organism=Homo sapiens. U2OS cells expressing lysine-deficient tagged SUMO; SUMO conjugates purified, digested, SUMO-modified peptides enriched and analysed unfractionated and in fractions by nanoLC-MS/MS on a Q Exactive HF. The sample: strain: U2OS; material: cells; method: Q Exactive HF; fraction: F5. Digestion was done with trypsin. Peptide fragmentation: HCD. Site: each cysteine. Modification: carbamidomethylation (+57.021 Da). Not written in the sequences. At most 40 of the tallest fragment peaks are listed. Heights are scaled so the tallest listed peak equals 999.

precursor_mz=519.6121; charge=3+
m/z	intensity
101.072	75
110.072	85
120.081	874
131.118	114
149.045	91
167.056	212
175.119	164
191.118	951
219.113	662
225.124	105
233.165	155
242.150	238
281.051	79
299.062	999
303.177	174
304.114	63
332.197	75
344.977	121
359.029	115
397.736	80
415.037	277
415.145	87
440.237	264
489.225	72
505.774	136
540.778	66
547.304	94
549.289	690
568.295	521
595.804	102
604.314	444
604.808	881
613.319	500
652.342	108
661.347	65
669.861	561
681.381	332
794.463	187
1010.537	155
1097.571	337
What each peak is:
175.119 → y1 +R
303.177 → y2 +Q
440.237 → y3 +H
568.295 → y4 +Q
681.381 → y5 +I
794.463 → y6 +L
397.736 → y6²⁺
1010.537 → y8 +SE
505.774 → y8²⁺
1097.571 → y9 +S
549.289 → y9²⁺
613.319 → y10²⁺ +Q
669.861 → y11²⁺ +I
219.113 → b2 +AF
332.197 → b3 +I
540.778 → y9-NH3²⁺
604.314 → y10-H2O²⁺
604.808 → y10-NH3²⁺
661.347 → y11-NH3²⁺
191.118 → a2
242.150 → int(IQ)
304.114 → int(SSE)
101.072 → Imm-Q
110.072 → Imm-H
120.081 → Imm-F
Sequences that fit:
* AFIQSSELIQHQR - 0.99
PTMs: none
Chemical formula: C68H109N21O21
Precursor mass error: +2.4 ppm
Protein match: Zinc finger protein 829 (ZNF829, Q3KNS6)
Organism: Homo sapiens
Neutral mass: 1555.814 Da